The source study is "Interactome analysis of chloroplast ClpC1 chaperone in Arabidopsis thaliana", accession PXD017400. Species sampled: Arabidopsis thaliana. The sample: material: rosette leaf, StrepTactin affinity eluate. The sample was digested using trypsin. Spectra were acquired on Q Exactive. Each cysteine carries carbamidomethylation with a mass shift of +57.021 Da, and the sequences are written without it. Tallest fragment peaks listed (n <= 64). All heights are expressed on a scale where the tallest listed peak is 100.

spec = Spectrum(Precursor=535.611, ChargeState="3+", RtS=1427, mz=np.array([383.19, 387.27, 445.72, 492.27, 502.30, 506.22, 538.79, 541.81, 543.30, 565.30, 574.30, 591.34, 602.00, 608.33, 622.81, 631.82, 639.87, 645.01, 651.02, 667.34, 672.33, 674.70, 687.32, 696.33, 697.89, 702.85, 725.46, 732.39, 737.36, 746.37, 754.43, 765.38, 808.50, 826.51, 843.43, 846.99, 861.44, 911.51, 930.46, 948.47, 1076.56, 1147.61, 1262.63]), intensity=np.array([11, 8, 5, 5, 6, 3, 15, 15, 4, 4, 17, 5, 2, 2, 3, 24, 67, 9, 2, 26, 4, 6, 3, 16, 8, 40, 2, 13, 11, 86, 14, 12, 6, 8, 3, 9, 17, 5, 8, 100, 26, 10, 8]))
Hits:
  ISAADAKSETEDIVR: secure
Modified residues: none | Theoretical neutral mass: 1603.8053 Da | Share of listed intensity explained: 66% | Precursor neutral mass: 1603.811 Da | Order not fixed by the main ion series: T10-E11, I13-R15
Peaks accounted for: y3 387.27, y4 502.30, y6 732.39, y7 861.44, y8 948.47, y9 1076.56, y9^2 538.79, y10 1147.61, y10^2 574.30, y11 1262.63, y11^2 631.82, y12^2 667.34, y13^2 702.85, y14^2 746.37, y7-H2O 843.43, y8-H2O 930.46, y10-H2O^2 565.30, y11-H2O^2 622.81, y14-H2O^2 737.36